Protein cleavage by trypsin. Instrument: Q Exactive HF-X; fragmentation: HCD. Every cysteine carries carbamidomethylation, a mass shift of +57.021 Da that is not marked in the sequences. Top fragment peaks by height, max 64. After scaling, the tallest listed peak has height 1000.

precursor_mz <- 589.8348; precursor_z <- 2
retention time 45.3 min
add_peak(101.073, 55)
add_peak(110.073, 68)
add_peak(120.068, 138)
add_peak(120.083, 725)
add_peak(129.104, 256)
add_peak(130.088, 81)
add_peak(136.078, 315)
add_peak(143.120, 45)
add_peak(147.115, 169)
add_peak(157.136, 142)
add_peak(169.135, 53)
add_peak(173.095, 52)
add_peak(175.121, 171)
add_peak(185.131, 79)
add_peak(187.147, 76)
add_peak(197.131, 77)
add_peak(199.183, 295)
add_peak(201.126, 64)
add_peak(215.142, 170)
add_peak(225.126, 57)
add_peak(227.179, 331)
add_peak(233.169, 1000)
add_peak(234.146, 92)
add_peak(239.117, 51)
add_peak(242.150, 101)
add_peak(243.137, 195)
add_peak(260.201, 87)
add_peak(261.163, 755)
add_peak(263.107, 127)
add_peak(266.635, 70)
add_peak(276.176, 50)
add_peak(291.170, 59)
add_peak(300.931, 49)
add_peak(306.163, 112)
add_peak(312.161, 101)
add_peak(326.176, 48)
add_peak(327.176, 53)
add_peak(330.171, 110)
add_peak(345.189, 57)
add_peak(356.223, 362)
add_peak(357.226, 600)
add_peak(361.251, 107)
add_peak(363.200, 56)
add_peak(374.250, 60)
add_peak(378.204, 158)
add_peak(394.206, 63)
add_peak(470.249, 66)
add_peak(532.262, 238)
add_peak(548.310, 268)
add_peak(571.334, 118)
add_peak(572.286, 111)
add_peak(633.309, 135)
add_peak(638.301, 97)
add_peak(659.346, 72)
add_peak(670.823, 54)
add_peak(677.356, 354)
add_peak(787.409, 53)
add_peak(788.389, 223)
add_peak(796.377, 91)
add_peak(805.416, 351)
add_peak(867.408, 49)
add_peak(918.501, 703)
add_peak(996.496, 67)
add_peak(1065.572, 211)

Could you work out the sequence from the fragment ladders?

Since the precursor at m/z 589.8348 has charge 2+, its neutral mass is 1177.655 Da.

y ions: C-terminus first, starting mass water plus a proton (19.018):
y1 147.115: +128.097 = K
y2 234.146: +87.031 = S
y3 291.170: +57.024 = G
y4 378.204: +87.034 = S
y6 548.310: +170.106 = a gap that could be A + V, or G + L/I
y7 677.356: +129.046 = E
y8 805.416: +128.060 = Q
y9 918.501: +113.085 = L/I
y10 1065.572: +147.071 = F
End of the y ladder to MH+: 113.09 = L/I

b series, reading in from the N-terminus, initial value a proton (1.007):
b2 261.163: +260.156 = a gap that could be F + L/I
b3 374.250: +113.087 = L/I

Putting the steps together: LFLQE(170.106 Da)SGSK. This is not a full sequence. Read L as L or I.

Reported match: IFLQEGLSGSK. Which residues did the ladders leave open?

- GL: calculated 170.106, observed 170.106
Calculated mass 1177.634 Da; observed 1177.655 Da.

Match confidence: very high
Marked peaks: 233.169: a(2), 261.163: b(2), 120.083: imm(F), 918.501: y(9), 677.356: y(7), 805.416: y(8), 548.310: y(6), 129.104: y(1)-H2O, 788.389: y(8)-NH3, 1065.572: y(10), 147.115: y(1), 378.204: y(4), 234.146: y(2), 130.088: y(1)-NH3, 659.346: y(7)-H2O, 201.126: internal-LS, 394.206: y(8)-H2O²⁺, 374.250: b(3), 291.170: y(3), 101.073: imm(Q), 787.409: y(8)-H2O